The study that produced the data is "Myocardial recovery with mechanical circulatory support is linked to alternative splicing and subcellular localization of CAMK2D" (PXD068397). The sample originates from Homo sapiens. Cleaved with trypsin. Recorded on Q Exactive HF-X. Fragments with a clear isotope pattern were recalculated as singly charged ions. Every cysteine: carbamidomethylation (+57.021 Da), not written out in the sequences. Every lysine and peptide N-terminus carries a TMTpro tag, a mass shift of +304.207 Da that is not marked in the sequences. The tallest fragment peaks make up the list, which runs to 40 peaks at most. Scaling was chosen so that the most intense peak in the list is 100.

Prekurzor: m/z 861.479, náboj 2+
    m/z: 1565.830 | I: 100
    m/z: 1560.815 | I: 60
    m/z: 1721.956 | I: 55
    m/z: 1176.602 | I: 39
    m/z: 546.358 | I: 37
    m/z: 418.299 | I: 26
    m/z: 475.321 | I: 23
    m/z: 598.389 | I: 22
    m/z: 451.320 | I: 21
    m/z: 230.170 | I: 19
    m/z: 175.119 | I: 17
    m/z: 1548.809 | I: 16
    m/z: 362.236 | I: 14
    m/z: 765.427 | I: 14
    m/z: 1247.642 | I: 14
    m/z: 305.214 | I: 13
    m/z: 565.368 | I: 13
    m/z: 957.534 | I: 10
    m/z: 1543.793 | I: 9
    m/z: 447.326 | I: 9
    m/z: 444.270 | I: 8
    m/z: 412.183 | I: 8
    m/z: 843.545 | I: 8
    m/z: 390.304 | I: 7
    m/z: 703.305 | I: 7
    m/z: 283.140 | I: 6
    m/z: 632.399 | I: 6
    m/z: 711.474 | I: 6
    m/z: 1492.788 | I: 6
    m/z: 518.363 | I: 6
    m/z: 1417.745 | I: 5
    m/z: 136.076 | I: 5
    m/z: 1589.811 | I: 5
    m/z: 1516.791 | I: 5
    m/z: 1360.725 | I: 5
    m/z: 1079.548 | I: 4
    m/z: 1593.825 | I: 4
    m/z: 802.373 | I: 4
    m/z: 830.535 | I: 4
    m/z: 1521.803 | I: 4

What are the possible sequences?
GLAPGQEYQVTVR
P(correct): 99%

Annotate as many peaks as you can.
175.119 -> y1, 765.427 -> y6, 1079.548 -> y9, 1176.602 -> y10, 1247.642 -> y11, 1360.725 -> y12, 362.236 -> b1, 475.321 -> b2, 546.358 -> b3, 957.534 -> b7, 447.326 -> a2, 518.363 -> a3, 1721.956 -> prec, 283.140 -> internal PGQ, 412.183 -> internal PGQE, 703.305 -> internal PGQEYQ, 136.076 -> Y immonium, 305.214 -> whole tag

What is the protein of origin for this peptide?
Tenascin-X (TNXB, P22105), residues 809 to 821.